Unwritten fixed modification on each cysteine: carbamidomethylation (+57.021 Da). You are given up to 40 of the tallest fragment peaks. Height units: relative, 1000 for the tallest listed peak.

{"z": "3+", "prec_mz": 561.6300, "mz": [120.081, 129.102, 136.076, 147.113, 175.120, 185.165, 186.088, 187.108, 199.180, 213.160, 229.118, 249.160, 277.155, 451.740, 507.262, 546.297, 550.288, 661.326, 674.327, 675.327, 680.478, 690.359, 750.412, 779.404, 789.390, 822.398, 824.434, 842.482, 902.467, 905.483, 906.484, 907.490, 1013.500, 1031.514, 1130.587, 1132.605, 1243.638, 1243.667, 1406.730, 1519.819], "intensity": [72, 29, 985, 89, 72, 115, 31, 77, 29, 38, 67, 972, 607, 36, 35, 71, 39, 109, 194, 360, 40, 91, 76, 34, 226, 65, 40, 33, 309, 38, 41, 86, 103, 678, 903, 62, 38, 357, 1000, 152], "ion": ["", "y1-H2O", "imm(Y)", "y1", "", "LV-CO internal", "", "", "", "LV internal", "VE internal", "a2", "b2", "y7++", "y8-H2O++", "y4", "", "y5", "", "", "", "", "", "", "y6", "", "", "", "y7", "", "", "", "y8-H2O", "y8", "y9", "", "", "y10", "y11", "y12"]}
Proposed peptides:
* YLYLVELQDRNEK, almost certain, 99%
Theoretical neutral mass: 1681.8675 Da; Backbone bonds with an ion: 10 of 12; Precursor neutral mass: 1681.868 Da

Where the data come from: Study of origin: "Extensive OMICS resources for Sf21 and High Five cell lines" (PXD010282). The study covers Spodoptera frugiperda and Trichoplusia ni. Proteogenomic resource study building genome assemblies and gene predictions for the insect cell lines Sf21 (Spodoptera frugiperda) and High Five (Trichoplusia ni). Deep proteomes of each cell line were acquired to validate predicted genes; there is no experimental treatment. Conditions of this sample: strain: High Five; material: cells; extract: tryptic peptides, high pH reversed-phase prefractionated; method: MaxQuant Andromeda peak list, HCD FTMS. Proteolysis was carried out with trypsin. Note that fragments of known charge are reported as if singly charged.